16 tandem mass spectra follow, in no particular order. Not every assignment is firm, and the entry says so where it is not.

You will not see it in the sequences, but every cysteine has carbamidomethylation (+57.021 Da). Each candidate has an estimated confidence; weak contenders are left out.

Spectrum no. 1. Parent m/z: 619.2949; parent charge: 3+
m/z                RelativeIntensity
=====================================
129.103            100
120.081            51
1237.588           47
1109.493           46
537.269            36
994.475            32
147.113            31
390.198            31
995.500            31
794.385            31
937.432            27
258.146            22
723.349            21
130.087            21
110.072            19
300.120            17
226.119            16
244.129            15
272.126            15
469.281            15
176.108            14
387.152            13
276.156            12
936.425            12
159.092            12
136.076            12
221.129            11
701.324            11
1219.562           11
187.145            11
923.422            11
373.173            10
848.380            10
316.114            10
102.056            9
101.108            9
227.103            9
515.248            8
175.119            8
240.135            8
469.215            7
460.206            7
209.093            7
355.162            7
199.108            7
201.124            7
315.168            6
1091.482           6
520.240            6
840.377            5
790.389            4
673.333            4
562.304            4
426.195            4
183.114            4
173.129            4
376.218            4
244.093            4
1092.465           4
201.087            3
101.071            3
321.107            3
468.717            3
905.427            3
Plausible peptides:
1) VGALAM[Oxidation]SESGSGSDVVSMR (tentative, 40%)
2) other (tentative, 60%)
Peak annotations: 175.119 y1, 937.432 y9, 469.215 y9 2+, 994.475 y10, 129.103 a2, 102.056 E immonium

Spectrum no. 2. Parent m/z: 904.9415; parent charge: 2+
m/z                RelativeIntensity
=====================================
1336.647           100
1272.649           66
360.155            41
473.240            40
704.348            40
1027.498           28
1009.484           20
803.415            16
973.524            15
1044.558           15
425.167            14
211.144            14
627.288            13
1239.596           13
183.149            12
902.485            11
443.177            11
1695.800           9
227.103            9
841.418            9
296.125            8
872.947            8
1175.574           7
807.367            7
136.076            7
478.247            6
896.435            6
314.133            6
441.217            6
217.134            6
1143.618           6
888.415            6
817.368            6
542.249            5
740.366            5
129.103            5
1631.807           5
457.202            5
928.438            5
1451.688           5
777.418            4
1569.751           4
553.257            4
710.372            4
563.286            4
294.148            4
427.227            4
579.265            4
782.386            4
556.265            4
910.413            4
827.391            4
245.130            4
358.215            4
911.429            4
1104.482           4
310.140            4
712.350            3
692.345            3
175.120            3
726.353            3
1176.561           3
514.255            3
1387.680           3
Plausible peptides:
1) LPFDPPDSVTIGEFM[Oxidation]K (firm, 99%)
Peak annotations: 294.148 y2, 441.217 y3, 627.288 y5, 740.366 y6, 841.418 y7, 1027.498 y9, 514.255 y9 2+, 1239.596 y11, 1336.647 y12, 1451.688 y13, 726.353 y13 2+, 1695.800 y15, 211.144 b2, 358.215 b3, 473.240 b4, 782.386 b7, 129.103 y1-H2O, 563.286 y5-CH4SO, 777.418 y7-CH4SO, 1009.484 y9-H2O, 1272.649 y12-CH4SO, 1387.680 y13-CH4SO, 1631.807 y15-CH4SO, 183.149 a2, 872.947 precursor-CH4SO 2+, 896.435 precursor-NH3 2+, 217.134 int PF-CO, 245.130 int PF, 310.140 int DPP, 360.155 int PFD, 425.167 int DPPD

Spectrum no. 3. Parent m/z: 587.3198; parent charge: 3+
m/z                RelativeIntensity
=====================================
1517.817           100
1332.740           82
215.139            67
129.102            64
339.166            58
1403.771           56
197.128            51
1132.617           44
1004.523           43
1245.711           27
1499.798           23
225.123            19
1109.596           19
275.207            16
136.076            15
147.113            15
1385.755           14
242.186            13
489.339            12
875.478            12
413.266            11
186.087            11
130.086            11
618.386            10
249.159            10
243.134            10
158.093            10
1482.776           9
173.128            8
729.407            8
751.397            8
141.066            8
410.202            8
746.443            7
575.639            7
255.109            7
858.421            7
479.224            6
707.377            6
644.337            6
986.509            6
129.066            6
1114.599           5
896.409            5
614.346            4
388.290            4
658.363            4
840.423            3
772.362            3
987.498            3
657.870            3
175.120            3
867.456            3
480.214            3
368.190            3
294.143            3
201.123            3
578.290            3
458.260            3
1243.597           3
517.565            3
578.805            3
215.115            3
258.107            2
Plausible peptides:
1) ELNASLKEEQETLKK (firm, 99%)
Peak annotations: 147.113 y1, 275.207 y2, 388.290 y3, 489.339 y4, 618.386 y5, 746.443 y6, 875.478 y7, 1004.523 y8, 1132.617 y9, 1245.711 y10, 1332.740 y11, 1403.771 y12, 1517.817 y13, 243.134 b2, 129.102 y1-H2O, 130.086 y1-NH3, 729.407 y6-NH3, 986.509 y8-H2O, 987.498 y8-NH3, 1114.599 y9-H2O, 614.346 y10-H2O 2+, 657.870 y11-H2O 2+, 658.363 y11-NH3 2+, 1385.755 y12-H2O, 1499.798 y13-H2O, 225.123 b2-H2O, 339.166 b3-H2O, 410.202 b4-H2O, 867.456 b8-H2O, 215.139 a2, 158.093 int NA-CO, 173.128 int SL-CO, 186.087 int NA, 201.123 int SL, 242.186 int LK, 258.107 int EQ, 458.260 int SLKE

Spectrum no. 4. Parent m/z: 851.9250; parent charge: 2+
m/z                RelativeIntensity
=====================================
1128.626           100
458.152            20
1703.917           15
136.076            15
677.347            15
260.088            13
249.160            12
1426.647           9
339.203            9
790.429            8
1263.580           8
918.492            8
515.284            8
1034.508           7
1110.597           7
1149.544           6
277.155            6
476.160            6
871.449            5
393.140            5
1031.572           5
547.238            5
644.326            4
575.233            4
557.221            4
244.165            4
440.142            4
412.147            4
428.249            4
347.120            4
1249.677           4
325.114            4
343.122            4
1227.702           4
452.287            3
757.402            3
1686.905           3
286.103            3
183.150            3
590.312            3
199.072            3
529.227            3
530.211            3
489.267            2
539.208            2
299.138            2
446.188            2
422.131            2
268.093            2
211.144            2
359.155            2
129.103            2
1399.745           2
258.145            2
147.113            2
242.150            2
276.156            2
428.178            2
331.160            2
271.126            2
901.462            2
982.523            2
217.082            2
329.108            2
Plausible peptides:
1) ESSGDVPLQISTNVEK (firm, 99%)
Peak annotations: 147.113 y1, 276.156 y2, 489.267 y4, 590.312 y5, 677.347 y6, 790.429 y7, 918.492 y8, 1031.572 y9, 1128.626 y10, 1227.702 y11, 1399.745 y13, 217.082 b2, 476.160 b5, 575.233 b6, 129.103 y1-H2O, 258.145 y2-H2O, 901.462 y8-NH3, 199.072 b2-H2O, 286.103 b3-H2O, 343.122 b4-H2O, 458.152 b5-H2O, 557.221 b6-H2O, 547.238 a6, 183.150 int PL-CO, 211.144 int PL, 242.150 int LQ, 260.088 int SGD, 339.203 int PLQ, 347.120 int SSGD, 359.155 int SGDV, 452.287 int PLQI

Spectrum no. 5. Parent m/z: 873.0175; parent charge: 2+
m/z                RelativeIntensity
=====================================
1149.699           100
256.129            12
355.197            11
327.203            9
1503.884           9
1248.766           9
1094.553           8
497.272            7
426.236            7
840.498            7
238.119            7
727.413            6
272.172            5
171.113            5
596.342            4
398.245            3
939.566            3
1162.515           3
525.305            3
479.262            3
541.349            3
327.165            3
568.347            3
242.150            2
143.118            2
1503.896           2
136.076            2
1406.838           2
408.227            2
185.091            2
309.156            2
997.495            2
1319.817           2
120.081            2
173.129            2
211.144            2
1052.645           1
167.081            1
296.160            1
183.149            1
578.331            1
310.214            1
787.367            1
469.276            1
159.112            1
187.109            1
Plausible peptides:
1) AVAPSAVPLVLGEGLVPR (firm, 99%)
Peak annotations: 272.172 y2, 541.349 y5, 727.413 y7, 840.498 y8, 939.566 y9, 1052.645 y10, 1149.699 y11, 1248.766 y12, 1319.817 y13, 1406.838 y14, 1503.884 y15, 171.113 b2, 242.150 b3, 426.236 b5, 497.272 b6, 596.342 b7, 408.227 b5-H2O, 479.262 b6-H2O, 578.331 b7-H2O, 143.118 a2, 469.276 a6, 568.347 a7, 167.081 int PS-H2O, 183.149 int PL-CO, 185.091 int PS, 211.144 int PL, 238.119 int APS-H2O, 256.129 int APS, 310.214 int VPL, 327.165 int APSA, 355.197 int VAPS

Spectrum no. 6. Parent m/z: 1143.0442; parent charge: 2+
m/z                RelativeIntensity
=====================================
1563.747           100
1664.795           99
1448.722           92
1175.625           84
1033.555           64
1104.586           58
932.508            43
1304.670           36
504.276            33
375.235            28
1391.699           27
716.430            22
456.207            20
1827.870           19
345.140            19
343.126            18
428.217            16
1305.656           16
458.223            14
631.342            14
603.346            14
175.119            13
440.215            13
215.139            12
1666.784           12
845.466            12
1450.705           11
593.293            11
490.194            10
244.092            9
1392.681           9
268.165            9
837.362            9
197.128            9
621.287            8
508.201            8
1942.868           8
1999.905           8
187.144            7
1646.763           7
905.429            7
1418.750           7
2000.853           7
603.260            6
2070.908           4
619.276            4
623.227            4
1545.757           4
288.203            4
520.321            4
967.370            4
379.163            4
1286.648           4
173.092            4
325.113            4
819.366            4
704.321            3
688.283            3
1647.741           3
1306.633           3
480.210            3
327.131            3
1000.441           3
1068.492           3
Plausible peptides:
1) LTAGDYTDGSEAATSELVESLR (firm, 99%)
Peak annotations: 175.119 y1, 288.203 y2, 375.235 y3, 504.276 y4, 603.346 y5, 716.430 y6, 845.466 y7, 932.508 y8, 1033.555 y9, 1104.586 y10, 1175.625 y11, 1304.670 y12, 1391.699 y13, 1448.722 y14, 1563.747 y15, 1664.795 y16, 1827.870 y17, 1942.868 y18, 1999.905 y19, 215.139 b2, 458.223 b5, 621.287 b6, 837.362 b8, 1286.648 y12-H2O, 905.429 y17-H2O 2+, 197.128 b2-H2O, 268.165 b3-H2O, 440.215 b5-H2O, 704.321 b7-H2O, 187.144 a2, 593.293 a6, 173.092 int TA, 244.092 int AGD, 345.140 int TAGD

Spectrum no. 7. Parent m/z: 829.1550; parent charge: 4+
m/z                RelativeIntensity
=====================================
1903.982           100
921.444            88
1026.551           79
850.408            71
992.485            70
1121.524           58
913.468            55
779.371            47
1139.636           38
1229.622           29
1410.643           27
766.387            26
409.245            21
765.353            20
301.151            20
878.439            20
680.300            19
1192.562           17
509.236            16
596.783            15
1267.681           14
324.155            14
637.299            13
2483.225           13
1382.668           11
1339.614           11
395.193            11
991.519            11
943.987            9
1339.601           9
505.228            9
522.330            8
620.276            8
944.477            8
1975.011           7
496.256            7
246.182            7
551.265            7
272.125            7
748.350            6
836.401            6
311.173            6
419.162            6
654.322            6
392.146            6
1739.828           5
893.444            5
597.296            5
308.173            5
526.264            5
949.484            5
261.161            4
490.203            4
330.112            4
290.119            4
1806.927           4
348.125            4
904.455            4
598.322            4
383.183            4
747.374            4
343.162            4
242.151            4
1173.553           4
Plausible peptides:
1) AHVNEEVAAAEAM[Oxidation]APPEANQQILFEDIYVK (firm, 99%)
Peak annotations: 246.182 y2, 409.245 y3, 522.330 y4, 913.468 y7, 1026.551 y8, 1139.636 y9, 1806.927 y15, 1903.982 y16, 1975.011 y17, 308.173 b3, 551.265 b5, 680.300 b6, 779.371 b7, 850.408 b8, 921.444 b9, 992.485 b10, 1121.524 b11, 1192.562 b12, 596.783 b12 2+, 1339.601 b13, 1410.643 b14, 943.987 y16-NH3 2+, 893.444 a9, 242.151 int QI, 261.161 int LF, 272.125 int AAE, 290.119 int AM[Oxidation]A, 324.155 int PPE, 330.112 int EAM[Oxidation]-H2O, 343.162 int VNE, 348.125 int EAM[Oxidation], 392.146 int FED, 395.193 int APPE, 419.162 int AEAM[Oxidation], 505.228 int LFED, 509.236 int PPEAN, 637.299 int PPEANQ

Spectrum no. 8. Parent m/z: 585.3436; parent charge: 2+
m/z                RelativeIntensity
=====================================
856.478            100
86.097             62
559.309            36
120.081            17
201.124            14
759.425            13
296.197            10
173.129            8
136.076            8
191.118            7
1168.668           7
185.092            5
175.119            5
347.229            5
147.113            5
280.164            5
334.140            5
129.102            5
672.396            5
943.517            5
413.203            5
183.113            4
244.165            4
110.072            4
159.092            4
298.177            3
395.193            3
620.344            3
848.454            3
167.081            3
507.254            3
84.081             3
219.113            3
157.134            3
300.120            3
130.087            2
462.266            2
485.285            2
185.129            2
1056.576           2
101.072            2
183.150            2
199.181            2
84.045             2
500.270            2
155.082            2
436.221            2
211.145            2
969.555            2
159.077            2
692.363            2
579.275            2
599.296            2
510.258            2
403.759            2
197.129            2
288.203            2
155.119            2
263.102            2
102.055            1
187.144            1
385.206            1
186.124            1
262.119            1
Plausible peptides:
1) LSIPSIPDSIK (firm, 99%)
Peak annotations: 147.113 y1, 347.229 y3, 559.309 y5, 672.396 y6, 759.425 y7, 856.478 y8, 969.555 y9, 485.285 y9 2+, 201.124 b2, 129.102 y1-H2O, 130.087 y1-NH3, 183.113 b2-H2O, 296.197 b3-H2O, 173.129 a2, 167.081 int PS-H2O, 183.150 int IP-CO, 185.092 int PS, 211.145 int IP, 280.164 int SIP-H2O, 298.177 int SIP, 300.120 int PDS, 385.206 int SIPS, 413.203 int SIPD, 510.258 int PSIPD, 84.081 K-NH3 immonium, 86.097 L/I immonium

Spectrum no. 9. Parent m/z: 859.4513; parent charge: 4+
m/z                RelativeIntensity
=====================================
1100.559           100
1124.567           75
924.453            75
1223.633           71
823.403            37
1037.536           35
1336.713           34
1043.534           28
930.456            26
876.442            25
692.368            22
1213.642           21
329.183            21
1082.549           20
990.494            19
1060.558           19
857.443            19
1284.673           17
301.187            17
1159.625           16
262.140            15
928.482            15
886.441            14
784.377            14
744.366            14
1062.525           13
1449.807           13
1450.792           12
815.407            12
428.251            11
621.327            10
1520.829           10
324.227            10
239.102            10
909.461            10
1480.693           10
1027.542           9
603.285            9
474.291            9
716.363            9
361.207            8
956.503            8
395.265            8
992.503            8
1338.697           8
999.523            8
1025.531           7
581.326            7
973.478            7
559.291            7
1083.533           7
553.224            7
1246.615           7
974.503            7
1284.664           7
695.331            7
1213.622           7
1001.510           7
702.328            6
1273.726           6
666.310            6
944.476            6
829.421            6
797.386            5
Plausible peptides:
1) TAGVVDSTAQLGLAAGQTCLALIVSITMAM[Oxidation]LVDK (firm, 99%)
Peak annotations: 262.140 y2, 361.207 y3, 474.291 y4, 621.327 y5, 692.368 y6, 823.403 y7, 924.453 y8, 1037.536 y9, 1124.567 y10, 1223.633 y11, 1336.713 y12, 1449.807 y13, 1520.829 y14, 329.183 b4, 428.251 b5, 930.456 b10, 1043.534 b11, 1100.559 b12, 1213.642 b13, 1284.673 b14, 1159.625 y22-NH3 2+, 784.377 b9-H2O, 1025.531 b11-H2O, 1082.549 b12-H2O, 1083.533 b12-NH3, 1338.697 b15-NH3, 301.187 a4

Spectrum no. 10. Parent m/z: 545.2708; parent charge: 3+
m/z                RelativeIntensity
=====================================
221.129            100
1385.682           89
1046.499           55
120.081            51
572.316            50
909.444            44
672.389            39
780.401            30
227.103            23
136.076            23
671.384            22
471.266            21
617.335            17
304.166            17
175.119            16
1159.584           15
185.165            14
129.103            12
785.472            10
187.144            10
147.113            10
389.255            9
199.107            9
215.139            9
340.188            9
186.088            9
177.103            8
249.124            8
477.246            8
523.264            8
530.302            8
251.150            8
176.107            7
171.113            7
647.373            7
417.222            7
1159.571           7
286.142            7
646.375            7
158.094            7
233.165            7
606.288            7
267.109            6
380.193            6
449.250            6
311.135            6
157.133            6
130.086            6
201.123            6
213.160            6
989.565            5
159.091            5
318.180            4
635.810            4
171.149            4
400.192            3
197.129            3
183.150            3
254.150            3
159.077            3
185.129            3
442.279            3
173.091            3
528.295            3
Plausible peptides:
1) TFPELHEYSLQNR (firm, 99%)
Peak annotations: 175.119 y1, 417.222 y3, 530.302 y4, 617.335 y5, 780.401 y6, 909.444 y7, 1046.499 y8, 1159.584 y9, 1385.682 y11, 249.124 b2, 158.094 y1-NH3, 400.192 y3-NH3, 635.810 y10-H2O 2+, 221.129 a2, 318.180 a3, 199.107 int PE-CO, 201.123 int SL, 227.103 int PE, 251.150 int LH, 267.109 int HE, 340.188 int PEL, 380.193 int ELH, 477.246 int PELH, 606.288 int PELHE, 120.081 F immonium, 136.076 Y immonium

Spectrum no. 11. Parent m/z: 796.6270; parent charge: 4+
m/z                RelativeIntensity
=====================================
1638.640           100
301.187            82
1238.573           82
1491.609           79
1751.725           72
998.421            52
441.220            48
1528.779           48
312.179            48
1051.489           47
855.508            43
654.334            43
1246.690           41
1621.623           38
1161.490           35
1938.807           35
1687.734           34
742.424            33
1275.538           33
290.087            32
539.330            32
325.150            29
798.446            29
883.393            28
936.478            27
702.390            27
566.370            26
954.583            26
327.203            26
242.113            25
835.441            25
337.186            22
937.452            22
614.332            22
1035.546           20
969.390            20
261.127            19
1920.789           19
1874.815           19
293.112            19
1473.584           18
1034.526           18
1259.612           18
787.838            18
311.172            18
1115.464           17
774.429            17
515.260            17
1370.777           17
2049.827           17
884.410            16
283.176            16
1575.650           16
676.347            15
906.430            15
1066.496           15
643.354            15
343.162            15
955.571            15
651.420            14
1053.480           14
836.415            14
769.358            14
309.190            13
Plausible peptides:
1) VLKPGGVFGVYEWLM[Oxidation]TDNYDNDNVEHR (firm, 99%)
Peak annotations: 312.179 y2, 441.220 y3, 654.334 y5, 769.358 y6, 883.393 y7, 998.421 y8, 1161.490 y9, 1275.538 y10, 1491.609 y12, 1638.640 y13, 1751.725 y14, 969.390 y15 2+, 1115.464 y17 2+, 651.420 b7, 855.508 b9, 954.583 b10, 1246.690 b12, 1473.584 y12-H2O, 1621.623 y13-NH3, 1687.734 y14-CH4SO, 1920.789 y15-NH3, 2049.827 y16-NH3, 261.127 int LM[Oxidation], 283.176 int KPG, 293.112 int YE, 311.172 int PGGV, 325.150 int NVE-H2O, 343.162 int NVE, 515.260 int PGGVFG

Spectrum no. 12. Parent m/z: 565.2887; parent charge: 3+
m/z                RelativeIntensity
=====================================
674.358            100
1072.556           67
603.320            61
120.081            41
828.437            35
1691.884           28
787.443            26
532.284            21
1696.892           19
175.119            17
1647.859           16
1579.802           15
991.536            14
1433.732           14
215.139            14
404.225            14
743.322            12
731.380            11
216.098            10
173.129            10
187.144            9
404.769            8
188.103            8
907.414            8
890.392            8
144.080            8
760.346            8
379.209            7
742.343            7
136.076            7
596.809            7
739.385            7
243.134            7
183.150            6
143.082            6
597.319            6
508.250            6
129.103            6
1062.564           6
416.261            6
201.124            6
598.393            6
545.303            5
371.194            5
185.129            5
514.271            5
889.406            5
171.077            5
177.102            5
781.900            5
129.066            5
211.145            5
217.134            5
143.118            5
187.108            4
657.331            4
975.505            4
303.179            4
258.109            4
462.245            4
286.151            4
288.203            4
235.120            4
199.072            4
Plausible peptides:
1) NTSSELAGFIAAQTQR (firm, 99%)
Peak annotations: 175.119 y1, 303.179 y2, 404.225 y3, 532.284 y4, 603.320 y5, 674.358 y6, 787.443 y7, 991.536 y9, 1062.564 y10, 1579.802 y15, 216.098 b2, 760.346 b8, 907.414 b9, 286.151 y2-NH3, 514.271 y4-H2O, 657.331 y6-NH3, 781.900 y15-NH3 2+, 199.072 b2-NH3, 742.343 b8-H2O, 743.322 b8-NH3, 889.406 b9-H2O, 890.392 b9-NH3, 188.103 a2, 129.066 int AG, 143.082 int AA, 185.129 int LA, 215.139 int EL-CO, 243.134 int EL, 371.194 int ELAG, 120.081 F immonium

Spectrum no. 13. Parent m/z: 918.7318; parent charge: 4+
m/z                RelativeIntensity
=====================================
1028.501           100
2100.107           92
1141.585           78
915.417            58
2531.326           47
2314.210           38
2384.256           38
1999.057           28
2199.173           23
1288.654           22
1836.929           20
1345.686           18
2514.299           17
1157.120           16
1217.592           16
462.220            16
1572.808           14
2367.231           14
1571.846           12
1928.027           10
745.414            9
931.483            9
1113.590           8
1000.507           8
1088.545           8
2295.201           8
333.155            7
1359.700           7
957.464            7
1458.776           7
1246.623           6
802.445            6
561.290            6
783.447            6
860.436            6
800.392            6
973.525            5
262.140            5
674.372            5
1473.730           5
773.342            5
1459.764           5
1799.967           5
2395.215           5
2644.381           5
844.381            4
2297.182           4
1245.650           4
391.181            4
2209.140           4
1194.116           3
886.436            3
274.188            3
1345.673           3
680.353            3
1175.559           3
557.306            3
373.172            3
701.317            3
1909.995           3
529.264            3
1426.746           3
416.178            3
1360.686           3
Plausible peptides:
1) AAGDRTEVDLIFANVTAQDILLKEDLDALVAEDK (firm, 99%)
Peak annotations: 262.140 y2, 391.181 y3, 462.220 y4, 561.290 y5, 674.372 y6, 745.414 y7, 860.436 y8, 973.525 y9, 1088.545 y10, 1217.592 y11, 1345.686 y12, 1458.776 y13, 1571.846 y14, 1799.967 y16, 1928.027 y17, 1999.057 y18, 2100.107 y19, 2199.173 y20, 1157.120 y21 2+, 2384.256 y22, 2531.326 y23, 2644.381 y24, 701.317 b7, 800.392 b8, 915.417 b9, 1028.501 b10, 1141.585 b11, 1288.654 b12, 1359.700 b13, 680.353 b13 2+, 1473.730 b14, 1572.808 b15, 373.172 y3-H2O, 1909.995 y17-H2O, 2295.201 y21-H2O, 2367.231 y22-NH3, 2514.299 y23-NH3, 1000.507 a10, 1113.590 a11, 333.155 int FAN, 416.178 int TAQD

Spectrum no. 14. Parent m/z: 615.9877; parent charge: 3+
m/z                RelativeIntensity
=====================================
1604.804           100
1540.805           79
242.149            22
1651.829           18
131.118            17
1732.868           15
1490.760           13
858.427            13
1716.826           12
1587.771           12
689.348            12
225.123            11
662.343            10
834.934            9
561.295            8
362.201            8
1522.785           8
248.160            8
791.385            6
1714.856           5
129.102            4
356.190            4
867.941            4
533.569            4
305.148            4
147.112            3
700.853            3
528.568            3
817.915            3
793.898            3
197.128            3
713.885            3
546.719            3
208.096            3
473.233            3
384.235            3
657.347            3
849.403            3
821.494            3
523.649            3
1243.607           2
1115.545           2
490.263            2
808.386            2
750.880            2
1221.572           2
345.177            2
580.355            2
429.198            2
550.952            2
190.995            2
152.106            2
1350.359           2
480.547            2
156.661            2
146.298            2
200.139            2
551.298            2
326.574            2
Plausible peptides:
1) LQNIRPVSM[Oxidation]ETAQNTK (firm, 99%)
Peak annotations: 147.112 y1, 248.160 y2, 362.201 y3, 490.263 y4, 561.295 y5, 662.343 y6, 791.385 y7, 1221.572 y11, 689.348 y12 2+, 1490.760 y13, 1604.804 y14, 1732.868 y15, 242.149 b2, 356.190 b3, 821.494 b7, 129.102 y1-H2O, 345.177 y3-NH3, 473.233 y4-NH3, 1540.805 y14-CH4SO, 1587.771 y14-NH3, 793.898 y14-H2O 2+, 1714.856 y15-H2O, 858.427 y15-NH3 2+, 225.123 b2-NH3, 197.128 int PV, 384.235 int NIR

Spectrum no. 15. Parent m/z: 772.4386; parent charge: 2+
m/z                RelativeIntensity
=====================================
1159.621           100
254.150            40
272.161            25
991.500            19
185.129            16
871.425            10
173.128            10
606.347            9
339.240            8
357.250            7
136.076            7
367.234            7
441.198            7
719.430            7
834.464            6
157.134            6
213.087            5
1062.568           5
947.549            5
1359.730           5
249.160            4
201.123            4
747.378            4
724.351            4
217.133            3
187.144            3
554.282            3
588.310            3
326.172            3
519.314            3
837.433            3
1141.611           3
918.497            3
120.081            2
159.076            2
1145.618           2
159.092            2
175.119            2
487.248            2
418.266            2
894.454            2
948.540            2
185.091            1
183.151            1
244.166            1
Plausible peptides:
1) IASIPDIDISTIGTK (good, 90%)
Peak annotations: 418.266 y4, 519.314 y5, 606.347 y6, 719.430 y7, 834.464 y8, 947.549 y9, 1062.568 y10, 1159.621 y11, 1359.730 y13, 185.129 b2, 272.161 b3, 1141.611 y11-H2O, 254.150 b3-H2O, 367.234 b4-H2O, 157.134 a2, 244.166 a3, 159.076 int AS, 173.128 int SI-CO, 185.091 int PD-CO, 201.123 int SI, 213.087 int PD, 326.172 int IPD, 441.198 int PDID, 554.282 int PDIDI

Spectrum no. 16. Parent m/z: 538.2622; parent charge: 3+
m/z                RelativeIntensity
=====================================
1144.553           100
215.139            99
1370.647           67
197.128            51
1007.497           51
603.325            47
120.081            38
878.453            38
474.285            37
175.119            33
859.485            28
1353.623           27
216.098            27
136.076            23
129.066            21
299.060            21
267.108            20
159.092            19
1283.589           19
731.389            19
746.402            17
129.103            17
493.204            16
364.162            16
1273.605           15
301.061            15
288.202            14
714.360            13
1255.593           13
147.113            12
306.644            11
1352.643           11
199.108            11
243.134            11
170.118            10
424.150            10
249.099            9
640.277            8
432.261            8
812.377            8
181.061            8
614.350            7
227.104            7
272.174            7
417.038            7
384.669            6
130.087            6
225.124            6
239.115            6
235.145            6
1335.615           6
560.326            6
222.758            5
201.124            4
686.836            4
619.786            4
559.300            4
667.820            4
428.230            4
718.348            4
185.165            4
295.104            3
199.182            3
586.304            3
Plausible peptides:
1) EIPEHEFQEWLR (firm, 99%)
Peak annotations: 175.119 y1, 288.202 y2, 474.285 y3, 603.325 y4, 731.389 y5, 878.453 y6, 1007.497 y7, 1144.553 y8, 1273.605 y9, 1370.647 y10, 243.134 b2, 586.304 y4-NH3, 714.360 y5-NH3, 1255.593 y9-H2O, 1352.643 y10-H2O, 1353.623 y10-NH3, 225.124 b2-H2O, 215.139 a2, 199.108 int PE-CO, 227.104 int PE, 239.115 int EH-CO, 249.099 int EH-H2O, 267.108 int EH, 364.162 int PEH, 493.204 int PEHE, 640.277 int PEHEF, 120.081 F immonium, 159.092 W immonium

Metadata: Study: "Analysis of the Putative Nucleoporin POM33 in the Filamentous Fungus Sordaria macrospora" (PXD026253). Species: Sordaria macrospora. Digestion of the proteins employed trypsin. Run on Q Exactive HF. These are deconvoluted peaks, so an ion of higher charge, the precursor included, can appear at its 1+ m/z.